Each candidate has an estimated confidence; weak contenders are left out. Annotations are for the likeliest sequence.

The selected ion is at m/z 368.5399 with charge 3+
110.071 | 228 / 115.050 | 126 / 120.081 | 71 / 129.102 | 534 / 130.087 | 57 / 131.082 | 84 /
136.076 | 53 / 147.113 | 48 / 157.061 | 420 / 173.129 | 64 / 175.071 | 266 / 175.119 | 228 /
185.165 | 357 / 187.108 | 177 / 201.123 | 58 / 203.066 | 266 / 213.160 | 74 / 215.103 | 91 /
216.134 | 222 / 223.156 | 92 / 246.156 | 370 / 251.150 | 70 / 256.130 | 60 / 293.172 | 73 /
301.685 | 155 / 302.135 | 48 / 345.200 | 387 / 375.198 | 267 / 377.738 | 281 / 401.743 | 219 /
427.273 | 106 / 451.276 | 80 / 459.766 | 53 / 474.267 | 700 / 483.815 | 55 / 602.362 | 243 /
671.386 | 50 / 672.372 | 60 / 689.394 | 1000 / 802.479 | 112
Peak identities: 175.119 [y1], 246.156 [y2], 375.198 [y3], 474.267 [y4], 602.362 [y5], 301.685 [y5(2+)], 689.394 [y6], 345.200 [y6(2+)], 802.479 [y7], 401.743 [y7(2+)], 451.276 [y8(2+)], 203.066 [b2], 302.135 [b3], 293.172 [y5-17(2+)], 671.386 [y6-18], 672.372 [y6-17], 175.071 [a2], 173.129 [internal IS-28], 185.165 [internal VI-28], 187.108 [internal DV-28], 201.123 [internal IS], 213.160 [internal VI], 215.103 [internal DV], 216.134 [internal SK]
Sequences that fit:
* SDVISKVEAR [secure]
Modified residues: none | Formula: C46H82N14O17 | Calculated monoisotopic mass: 1102.5982 Da | Matched intensity: 70% | Backbone bonds with an ion: 8 of 9 | Observed mass: 1102.598 Da

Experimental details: Experimental condition: run type: standard. MS/MS fragmentation: HCD. Source: synthetic peptides.